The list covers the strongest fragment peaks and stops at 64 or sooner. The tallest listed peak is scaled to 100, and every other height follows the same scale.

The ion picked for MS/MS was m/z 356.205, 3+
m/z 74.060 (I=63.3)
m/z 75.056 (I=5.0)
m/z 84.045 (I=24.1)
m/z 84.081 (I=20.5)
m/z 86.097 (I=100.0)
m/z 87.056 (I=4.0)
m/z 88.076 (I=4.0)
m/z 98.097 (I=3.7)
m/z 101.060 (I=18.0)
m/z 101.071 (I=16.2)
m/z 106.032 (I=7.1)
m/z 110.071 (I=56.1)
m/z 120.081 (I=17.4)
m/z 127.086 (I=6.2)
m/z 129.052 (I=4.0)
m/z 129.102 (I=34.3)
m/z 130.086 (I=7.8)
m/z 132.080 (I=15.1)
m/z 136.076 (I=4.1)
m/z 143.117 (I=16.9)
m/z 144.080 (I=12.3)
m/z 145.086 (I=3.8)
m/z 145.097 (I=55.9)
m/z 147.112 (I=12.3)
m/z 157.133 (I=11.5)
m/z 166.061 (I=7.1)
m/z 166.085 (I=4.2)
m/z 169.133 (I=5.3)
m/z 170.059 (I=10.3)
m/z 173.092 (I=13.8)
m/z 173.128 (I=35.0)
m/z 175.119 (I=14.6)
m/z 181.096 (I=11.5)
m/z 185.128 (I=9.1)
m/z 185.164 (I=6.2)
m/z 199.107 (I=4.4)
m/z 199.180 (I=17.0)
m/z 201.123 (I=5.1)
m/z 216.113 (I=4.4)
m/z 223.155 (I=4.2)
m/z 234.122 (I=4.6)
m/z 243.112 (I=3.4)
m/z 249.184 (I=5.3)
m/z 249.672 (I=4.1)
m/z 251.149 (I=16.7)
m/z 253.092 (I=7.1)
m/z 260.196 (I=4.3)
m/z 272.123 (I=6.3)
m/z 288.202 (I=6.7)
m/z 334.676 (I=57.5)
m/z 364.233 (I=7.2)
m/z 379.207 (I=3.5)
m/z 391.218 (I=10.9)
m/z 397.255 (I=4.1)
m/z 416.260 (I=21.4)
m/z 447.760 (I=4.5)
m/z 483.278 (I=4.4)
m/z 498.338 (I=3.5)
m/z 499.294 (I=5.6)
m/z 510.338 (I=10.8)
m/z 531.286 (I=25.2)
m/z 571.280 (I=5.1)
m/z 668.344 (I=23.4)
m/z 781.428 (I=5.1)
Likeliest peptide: TALIHDGLAR - near certain
Explained intensity: 55% | Backbone bonds with an ion: 7 of 9 | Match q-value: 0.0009 | Order not fixed by the main ion series: G7-A9
What each peak is: 74.06: a1 | 86.10: imm(L/I) | 110.07: imm(H) | 145.10: a2 | 157.13: internal-AL-CO | 173.09: b2 | 175.12: y1 | 185.13: internal-AL | 223.16: internal-IH-CO | 251.15: internal-IH | 253.09: internal-HD | 334.68: y6++ | 364.23: internal-LIH | 391.22: y7++ | 416.26: y4 | 447.76: y8++ | 483.28: y9++ | 531.29: y5 | 668.34: y6 | 781.43: y7

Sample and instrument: Sample conditions: material: liver. Proteins were digested with trypsin. Peptide fragmentation: HCD.